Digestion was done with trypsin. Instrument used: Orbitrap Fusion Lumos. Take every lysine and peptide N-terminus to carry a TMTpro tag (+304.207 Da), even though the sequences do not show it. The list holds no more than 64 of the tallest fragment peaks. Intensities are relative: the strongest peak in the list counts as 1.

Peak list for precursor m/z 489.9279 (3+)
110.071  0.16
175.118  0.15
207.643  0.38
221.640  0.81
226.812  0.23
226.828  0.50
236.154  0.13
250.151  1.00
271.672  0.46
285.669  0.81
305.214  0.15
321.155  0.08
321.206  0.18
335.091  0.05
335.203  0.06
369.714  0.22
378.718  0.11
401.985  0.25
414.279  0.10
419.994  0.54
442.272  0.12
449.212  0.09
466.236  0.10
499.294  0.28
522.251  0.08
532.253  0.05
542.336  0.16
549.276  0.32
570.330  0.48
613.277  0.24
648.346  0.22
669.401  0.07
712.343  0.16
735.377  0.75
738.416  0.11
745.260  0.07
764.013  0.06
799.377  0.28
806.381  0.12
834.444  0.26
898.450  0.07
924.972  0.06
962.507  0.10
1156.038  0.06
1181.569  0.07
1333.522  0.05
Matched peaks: 250.15 b2++, 221.64 b1++, 285.67 b3++, 735.38 y6-CH4SO+, 570.33 b3+, 549.28 y4-CH4SO+, 799.38 y6+, 499.29 b2+, 834.44 y7-CH4SO+, 613.28 y4+, 369.71 b5-H2O++, 648.35 y5-CH4SO+, 110.07 imm H, 712.34 y5+, 542.34 a3+, 175.12 y1+, 305.21 intact tag, 442.27 b1+, 738.42 b5-H2O+, 378.72 b5++, 414.28 a1+, 962.51 y9-CH4SO+, 466.24 y3+, 449.21 y3-NH3+, 321.16 y2-NH3+, 898.45 y7+, 669.40 b4+, 335.20 b4++
Proposed sequence: HGAVSVM[+15.9949]QYR [confident]
Modifications: oxidation on M7
Formula: C57[13C]7H103N17[15N]2O18S
Precursor mass error: -0.4 ppm
Matched intensity: 69%
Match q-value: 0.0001
Measured neutral mass: 1466.762 Da
Residues the ladder does not order: Q8-Y9